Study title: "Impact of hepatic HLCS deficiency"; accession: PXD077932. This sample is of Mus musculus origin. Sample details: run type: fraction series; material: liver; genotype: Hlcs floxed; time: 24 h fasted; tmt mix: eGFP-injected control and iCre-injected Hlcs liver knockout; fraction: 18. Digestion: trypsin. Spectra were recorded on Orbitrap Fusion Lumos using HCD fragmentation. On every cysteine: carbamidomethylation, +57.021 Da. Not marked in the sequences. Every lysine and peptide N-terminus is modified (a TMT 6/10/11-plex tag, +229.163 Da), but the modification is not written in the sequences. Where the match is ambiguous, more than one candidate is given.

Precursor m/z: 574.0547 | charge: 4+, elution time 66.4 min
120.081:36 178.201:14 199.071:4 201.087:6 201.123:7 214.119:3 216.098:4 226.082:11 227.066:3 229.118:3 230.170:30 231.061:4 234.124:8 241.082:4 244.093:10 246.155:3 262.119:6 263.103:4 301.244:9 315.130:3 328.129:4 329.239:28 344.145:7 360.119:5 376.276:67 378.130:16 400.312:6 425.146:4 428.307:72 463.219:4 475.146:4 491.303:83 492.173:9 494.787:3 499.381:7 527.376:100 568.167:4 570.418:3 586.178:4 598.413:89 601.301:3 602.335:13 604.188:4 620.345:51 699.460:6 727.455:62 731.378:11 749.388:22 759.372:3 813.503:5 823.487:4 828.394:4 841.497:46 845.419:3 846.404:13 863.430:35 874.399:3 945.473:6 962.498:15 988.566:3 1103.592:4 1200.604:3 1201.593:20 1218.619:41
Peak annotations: b3 at 527.376, b4 at 598.413, y2 at 491.303, b2 at 428.307, y1 at 376.276, b5 at 727.455, y3 at 620.345, b6 at 841.497, b9 at 1218.619, F immonium at 120.081, y5 at 863.430, tag ion at 230.170, b1 at 329.239, y4 at 749.388, b9-NH3 at 1201.593, int(FDD) at 378.130, y6 at 962.498, y3-H2O at 602.335, y5-NH3 at 846.404, int(EN-H2O) at 226.082, y4-H2O at 731.378, int(EN) at 244.093, int(NFDD) at 492.173, a1 at 301.244, int(NF-CO) at 234.124, a3 at 499.381, int(DDI) at 344.145, int(DI-CO) at 201.123, a5 at 699.460, y6-NH3 at 945.473, a2 at 400.312, int(NF) at 262.119, int(AE) at 201.087, a6 at 813.503, b8 at 1103.592, int(EN-CO) at 216.098, int(FD) at 263.103, int(DD) at 231.061, b6-H2O at 823.487, int(VN) at 214.119, y5-H2O at 845.419, b9-H2O at 1200.604, y2^2+ at 246.155, a4 at 570.418, b7 at 988.566, int(AEN) at 315.130, int(DI) at 229.118
What it could be:
1. VVVAENFDDIVNEEDK (99%)
PTMs: only the fixed ones; Error: +0.3 ppm; Explained intensity: 93%; Bonds covered: 15 of 15; Species: Mus musculus; Precursor neutral mass: 2292.190 Da